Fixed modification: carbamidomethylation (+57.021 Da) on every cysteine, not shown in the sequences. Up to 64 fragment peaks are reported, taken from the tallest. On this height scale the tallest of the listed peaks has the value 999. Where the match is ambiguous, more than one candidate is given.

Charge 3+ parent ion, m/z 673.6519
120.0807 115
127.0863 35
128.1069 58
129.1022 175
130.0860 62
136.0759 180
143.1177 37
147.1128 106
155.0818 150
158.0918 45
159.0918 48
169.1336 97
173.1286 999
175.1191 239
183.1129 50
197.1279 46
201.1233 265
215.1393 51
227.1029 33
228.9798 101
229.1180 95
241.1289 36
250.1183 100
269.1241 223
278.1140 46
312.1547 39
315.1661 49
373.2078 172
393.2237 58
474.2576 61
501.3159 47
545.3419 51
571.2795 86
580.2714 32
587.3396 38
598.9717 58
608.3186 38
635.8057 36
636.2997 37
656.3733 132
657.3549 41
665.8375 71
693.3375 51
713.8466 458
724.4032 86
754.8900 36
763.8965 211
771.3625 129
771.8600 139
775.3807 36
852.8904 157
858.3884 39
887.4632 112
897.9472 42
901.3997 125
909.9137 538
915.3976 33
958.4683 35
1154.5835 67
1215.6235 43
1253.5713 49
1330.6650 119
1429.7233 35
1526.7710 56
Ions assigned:
imm. F	120.0807
imm. Y	136.0759
y_1-NH3+	158.0918
imm. W	159.0918
a_2+	173.1286
y_1+	175.1191
b_2-H2O+	183.1129
b_2+	201.1233
int(VE)	229.1180
int(NY-CO)	250.1183
int(NY)	278.1140
b_3+	315.1661
y_3+	393.2237
y_8++	571.2795
y_9++	635.8057
y_11++	713.8466
y_12++	771.3625
y_12++ M+1	771.8600
y_13++	852.8904
y_14-NH3++	901.3997
y_14++	909.9137
y_9-NH3+	1253.5713
Candidate: TVNYDGVEYREWNAFR
How sure: 0.99
Next best: none found
Modified residues: none
Molecular formula: C91H127N25O28
Calculated monoisotopic mass: 2017.9282 Da
Precursor error: +2.8 ppm
Explained intensity: 57%
Bond coverage: 8 of 15
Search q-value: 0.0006
Measured neutral mass: 2017.934 Da
Residues whose order the peaks leave open: T1-V2, G6-V7, Y9-N13, A14-F15

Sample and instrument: Recorded for this sample: organism: Metallosphaera javensis; material: whole cells; treatment: none (host monoculture). The digestion used trypsin. Acquisition details: instrument Orbitrap Exploris 480, fragmentation HCD.